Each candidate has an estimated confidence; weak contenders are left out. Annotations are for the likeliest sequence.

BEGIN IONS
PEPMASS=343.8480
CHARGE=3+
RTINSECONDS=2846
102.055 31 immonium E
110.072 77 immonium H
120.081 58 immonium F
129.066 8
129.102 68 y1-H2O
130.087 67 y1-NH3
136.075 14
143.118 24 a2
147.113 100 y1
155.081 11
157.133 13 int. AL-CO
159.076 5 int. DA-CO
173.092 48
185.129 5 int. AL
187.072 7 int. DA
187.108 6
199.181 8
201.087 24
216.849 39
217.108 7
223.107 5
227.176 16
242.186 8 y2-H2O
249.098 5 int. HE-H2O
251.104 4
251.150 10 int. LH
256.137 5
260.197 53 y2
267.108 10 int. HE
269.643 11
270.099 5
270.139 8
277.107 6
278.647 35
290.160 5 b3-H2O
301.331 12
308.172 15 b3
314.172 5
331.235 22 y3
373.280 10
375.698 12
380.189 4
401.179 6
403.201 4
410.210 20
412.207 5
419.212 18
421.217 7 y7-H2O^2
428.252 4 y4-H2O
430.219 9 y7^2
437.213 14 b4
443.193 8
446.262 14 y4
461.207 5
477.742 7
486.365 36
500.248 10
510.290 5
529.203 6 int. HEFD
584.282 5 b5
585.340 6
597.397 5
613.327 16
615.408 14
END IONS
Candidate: GLHEFDALK
Certainty: 90%
Next best: -
PTMs: none | Elemental formula: C47H72N12O14 | Monoisotopic mass: 1028.5291 Da | Precursor mass error: -6.7 ppm | Backbone bonds with an ion: 7 of 8 | Measured neutral mass: 1028.522 Da | Order taken from the database: G1-L2

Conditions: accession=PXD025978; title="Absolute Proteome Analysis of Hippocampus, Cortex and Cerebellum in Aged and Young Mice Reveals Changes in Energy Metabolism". This sample is of Mus musculus origin. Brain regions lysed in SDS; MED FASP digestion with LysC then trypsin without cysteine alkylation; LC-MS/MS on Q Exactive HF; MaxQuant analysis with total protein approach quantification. Sample conditions: strain: C57BL/10J; extract: SDS lysate, MED FASP LysC and trypsin digest. The protease used was trypsin. Instrument and fragmentation method: Q Exactive HF, HCD.